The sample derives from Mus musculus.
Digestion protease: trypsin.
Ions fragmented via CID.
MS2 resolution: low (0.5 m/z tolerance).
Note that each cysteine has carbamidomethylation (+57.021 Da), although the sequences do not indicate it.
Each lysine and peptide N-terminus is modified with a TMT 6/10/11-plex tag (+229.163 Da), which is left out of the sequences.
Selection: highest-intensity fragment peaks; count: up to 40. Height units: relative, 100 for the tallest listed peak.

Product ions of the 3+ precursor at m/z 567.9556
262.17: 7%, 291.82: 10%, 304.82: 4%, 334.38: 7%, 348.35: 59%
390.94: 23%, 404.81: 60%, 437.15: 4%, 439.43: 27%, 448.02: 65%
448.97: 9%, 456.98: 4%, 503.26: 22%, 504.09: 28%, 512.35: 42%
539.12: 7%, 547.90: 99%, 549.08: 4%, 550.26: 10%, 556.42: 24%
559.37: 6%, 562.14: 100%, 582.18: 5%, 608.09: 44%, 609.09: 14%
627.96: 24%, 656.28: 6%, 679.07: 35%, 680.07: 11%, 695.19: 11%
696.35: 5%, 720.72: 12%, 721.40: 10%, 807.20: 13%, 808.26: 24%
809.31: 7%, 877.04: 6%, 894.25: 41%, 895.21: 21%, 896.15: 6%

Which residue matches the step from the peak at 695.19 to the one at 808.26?
A residue mass of 113.08, that of leucine or isoleucine (L/I), matches the observed gap of 113.07.

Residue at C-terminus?
It is arginine (R).

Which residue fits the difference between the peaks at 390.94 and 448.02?
The interval measures 57.08 and matches glycine (G), residue mass 57.02.

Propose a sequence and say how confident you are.
* HTNLLSQACGESR | very high, 99%

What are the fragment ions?
b3++: 291.82
b4++: 348.35
y3: 390.94
b5++: 404.81
y4: 448.02
y4 iso1: 448.97
b7-H2O++: 503.26
y9++: 504.09
b7++: 512.35
b8++: 547.90
prec-H2O+++: 562.14
b3: 582.18
y5: 608.09
y5 iso1: 609.09
b9++: 627.96
b10++: 656.28
y6: 679.07
y6 iso1: 680.07
b4: 695.19
b4 iso1: 696.35
b11++: 720.72
y7: 807.20
b5: 808.26
b5 iso1: 809.31
y8: 894.25
y8 iso1: 895.21